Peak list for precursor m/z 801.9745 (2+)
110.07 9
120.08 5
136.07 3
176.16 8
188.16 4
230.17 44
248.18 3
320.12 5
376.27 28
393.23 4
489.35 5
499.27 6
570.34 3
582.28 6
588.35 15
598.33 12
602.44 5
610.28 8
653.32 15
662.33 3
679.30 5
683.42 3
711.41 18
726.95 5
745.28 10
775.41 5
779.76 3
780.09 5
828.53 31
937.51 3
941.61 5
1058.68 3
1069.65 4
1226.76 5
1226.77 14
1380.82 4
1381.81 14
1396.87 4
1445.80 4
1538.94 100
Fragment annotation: intact tag = 230.17, y_1 = 376.27, y_2 = 489.35, b_3-CH4SO = 499.27, b_4-CH4SO = 598.33, y_3 = 602.44, b_4 = 662.33, b_5-CH4SO = 711.41, b_5 = 775.41, y_5 = 828.53, b_7-CH4SO = 937.51, y_6 = 941.61
Likeliest peptide: (+229.16)-M(+15.99)GEVIPELLK(+229.16) - very strong, 99%
Elemental formula: C67[13C]8H129N13[15N]2O20S | Calculated monoisotopic mass: 1601.9468 Da | Intensity explained: 38% | Bonds covered: 5 of 9 | Measured neutral mass: 1601.934 Da | Order taken from the database: M1-V4, P6-E7

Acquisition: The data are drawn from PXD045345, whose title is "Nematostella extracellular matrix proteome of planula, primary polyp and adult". The biological source of the sample is Nematostella vectensis. The sample: material: decellularized mesoglea (extracellular matrix). Digestion protease: trypsin. Measured on Q Exactive.